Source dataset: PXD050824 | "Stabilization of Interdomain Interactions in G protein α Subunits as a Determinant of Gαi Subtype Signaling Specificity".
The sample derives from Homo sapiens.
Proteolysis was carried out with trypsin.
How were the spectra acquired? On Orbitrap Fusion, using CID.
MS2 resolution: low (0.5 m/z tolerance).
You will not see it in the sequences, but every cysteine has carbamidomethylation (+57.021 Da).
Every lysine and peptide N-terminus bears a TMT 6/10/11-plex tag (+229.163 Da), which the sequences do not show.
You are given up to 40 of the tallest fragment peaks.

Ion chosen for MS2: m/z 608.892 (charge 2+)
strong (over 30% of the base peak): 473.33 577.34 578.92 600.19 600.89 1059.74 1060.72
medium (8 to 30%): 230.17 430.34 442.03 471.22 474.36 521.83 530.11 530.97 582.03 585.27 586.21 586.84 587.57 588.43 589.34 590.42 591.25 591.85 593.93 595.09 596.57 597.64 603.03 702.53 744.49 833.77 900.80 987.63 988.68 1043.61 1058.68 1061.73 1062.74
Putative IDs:
1. SSALRPK (highly likely)
Share of listed intensity explained: 23%
Backbone bonds with an ion: 2 of 6
Taxon: Homo sapiens
Measured neutral mass: 1215.769 Da
Residues whose order the peaks leave open: S2-R5, P6-K7
Peak assignments:
y2	473.33
y2 iso1	474.36
precursor-18^2	600.19
b5	744.49
y6	900.80